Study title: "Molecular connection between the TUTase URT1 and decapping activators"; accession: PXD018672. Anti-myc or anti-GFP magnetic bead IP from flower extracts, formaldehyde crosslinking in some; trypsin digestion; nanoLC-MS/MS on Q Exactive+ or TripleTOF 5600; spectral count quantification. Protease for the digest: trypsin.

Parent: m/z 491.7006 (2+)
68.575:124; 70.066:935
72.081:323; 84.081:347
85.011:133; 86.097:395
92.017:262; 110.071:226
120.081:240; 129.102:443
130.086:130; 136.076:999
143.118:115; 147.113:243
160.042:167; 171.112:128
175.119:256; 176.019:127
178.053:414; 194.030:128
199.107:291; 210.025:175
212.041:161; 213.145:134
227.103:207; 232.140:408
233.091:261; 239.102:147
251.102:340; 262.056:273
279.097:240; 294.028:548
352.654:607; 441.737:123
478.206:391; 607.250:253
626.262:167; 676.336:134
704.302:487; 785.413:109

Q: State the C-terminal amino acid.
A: R, that is, arginine.

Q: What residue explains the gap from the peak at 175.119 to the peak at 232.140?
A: Taking the difference yields 57.021, in agreement with glycine (G), residue mass 57.021.

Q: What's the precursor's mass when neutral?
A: It is 981.387 Da, since (m/z − 1.00728) × 2 gives that value.

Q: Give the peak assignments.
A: 175.119 y1, 232.140 y2, 478.206 y4, 607.250 y5, 704.302 y6, 352.654 y6(2+), 279.097 b2, 251.102 a2, 199.107 PE-28 internal, 227.103 PE internal, 70.066 imm. P, 136.076 imm. Y

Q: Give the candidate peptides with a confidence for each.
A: YDPEMDGR, 99%